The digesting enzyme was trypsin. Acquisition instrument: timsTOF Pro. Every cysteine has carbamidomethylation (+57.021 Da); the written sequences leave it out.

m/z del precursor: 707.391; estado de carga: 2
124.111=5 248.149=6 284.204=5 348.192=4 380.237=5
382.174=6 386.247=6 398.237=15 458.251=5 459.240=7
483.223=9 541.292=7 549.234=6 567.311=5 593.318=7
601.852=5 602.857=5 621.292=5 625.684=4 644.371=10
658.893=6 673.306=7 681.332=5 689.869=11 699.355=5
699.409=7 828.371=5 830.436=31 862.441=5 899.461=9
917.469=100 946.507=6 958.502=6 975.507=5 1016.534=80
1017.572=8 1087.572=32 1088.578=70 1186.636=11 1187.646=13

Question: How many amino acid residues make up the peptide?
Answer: The peptide is 13 residues long.

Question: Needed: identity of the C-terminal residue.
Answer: R (arginine).

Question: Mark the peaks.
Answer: 398.237 b4, 459.240 y8++, 567.311 b6-NH3, 644.371 y5, 830.436 y7, 917.469 y8, 1016.534 y9, 1087.572 y10, 1186.636 y11, 1187.646 y11 13C

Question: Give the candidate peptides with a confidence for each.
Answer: LNVAVSGEEINIR [0.99]

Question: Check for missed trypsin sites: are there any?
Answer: No missed cleavages.

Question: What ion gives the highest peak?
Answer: m/z 917.469 is due to y8, that is, the last 8 residues (SGEEINIR), charge 1+.